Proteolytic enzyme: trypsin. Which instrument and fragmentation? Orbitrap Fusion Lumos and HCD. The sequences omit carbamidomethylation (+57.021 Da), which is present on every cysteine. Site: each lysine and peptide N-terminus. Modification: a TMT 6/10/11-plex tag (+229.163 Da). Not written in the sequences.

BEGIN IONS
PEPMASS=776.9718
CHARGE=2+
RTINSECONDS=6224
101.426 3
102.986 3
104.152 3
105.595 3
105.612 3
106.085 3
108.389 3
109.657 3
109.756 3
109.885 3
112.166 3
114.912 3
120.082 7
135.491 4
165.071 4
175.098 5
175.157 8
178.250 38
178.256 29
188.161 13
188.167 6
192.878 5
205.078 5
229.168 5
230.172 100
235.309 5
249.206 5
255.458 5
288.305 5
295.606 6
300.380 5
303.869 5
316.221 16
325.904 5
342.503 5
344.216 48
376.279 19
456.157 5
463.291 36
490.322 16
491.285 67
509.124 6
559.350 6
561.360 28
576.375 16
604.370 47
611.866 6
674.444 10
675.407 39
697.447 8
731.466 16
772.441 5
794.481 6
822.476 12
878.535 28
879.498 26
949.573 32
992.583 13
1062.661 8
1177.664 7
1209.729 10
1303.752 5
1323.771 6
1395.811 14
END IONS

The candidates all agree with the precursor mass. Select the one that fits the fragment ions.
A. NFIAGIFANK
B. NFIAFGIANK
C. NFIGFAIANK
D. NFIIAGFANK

Result: B, NFIAFGIANK. Matched b and y ion counts: 13 for A, 17 for B, 13 for C and 11 for D.

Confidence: 0.99
Fragment matches:
F immonium 120.082
whole tag 230.172
a1 316.221
b1 344.216
y1 376.279
a2 463.291
y2 490.322
b2 491.285
y3 561.360
a3 576.375
b3 604.370
y4 674.444
b4 675.407
y5 731.466
a5 794.481
b5 822.476
y6 878.535
b6 879.498
y7 949.573
b7 992.583
y8 1062.661
b9 1177.664
y9 1209.729